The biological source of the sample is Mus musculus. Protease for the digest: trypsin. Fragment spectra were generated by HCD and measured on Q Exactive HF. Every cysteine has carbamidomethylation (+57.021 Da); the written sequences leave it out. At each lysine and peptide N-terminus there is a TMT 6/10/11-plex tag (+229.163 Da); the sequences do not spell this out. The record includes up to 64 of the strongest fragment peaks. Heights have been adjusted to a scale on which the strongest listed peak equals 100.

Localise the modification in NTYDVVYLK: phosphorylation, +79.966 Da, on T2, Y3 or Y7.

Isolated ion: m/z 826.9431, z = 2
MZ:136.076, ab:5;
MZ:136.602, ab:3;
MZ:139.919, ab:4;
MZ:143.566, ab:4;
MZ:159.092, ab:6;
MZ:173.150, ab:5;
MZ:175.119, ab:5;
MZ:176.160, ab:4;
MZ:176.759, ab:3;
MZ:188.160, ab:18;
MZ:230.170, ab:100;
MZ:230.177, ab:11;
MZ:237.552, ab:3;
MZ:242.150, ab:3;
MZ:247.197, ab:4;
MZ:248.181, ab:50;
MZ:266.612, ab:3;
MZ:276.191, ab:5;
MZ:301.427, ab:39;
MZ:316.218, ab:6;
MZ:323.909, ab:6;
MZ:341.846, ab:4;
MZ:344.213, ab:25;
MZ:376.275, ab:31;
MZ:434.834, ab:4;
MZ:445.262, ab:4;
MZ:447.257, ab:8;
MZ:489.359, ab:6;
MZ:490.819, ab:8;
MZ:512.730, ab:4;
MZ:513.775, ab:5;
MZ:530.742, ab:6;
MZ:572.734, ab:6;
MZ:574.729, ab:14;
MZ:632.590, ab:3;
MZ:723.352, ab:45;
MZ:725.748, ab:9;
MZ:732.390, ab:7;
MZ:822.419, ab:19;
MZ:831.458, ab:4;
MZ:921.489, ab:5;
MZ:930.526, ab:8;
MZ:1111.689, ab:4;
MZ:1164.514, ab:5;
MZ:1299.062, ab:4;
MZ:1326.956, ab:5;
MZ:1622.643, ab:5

Site assignment: Y7 (NTYDVVY(ph)LK). Ion evidence (b4 at 723.352, b5 at 822.419 and y5 at 930.526) fits Y7, not Y3. It is Y7, and not T2, that fits b4 at 723.352, b5 at 822.419 and y5 at 930.526.

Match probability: 99%
Annotation:
136.076 → imm(Y)
230.170 → tag ion
316.218 → a1
344.213 → b1
376.275 → y1
445.262 → b2
489.359 → y2
723.352 → b4
732.390 → y3
822.419 → b5
831.458 → y4
921.489 → b6
930.526 → y5
1164.514 → b7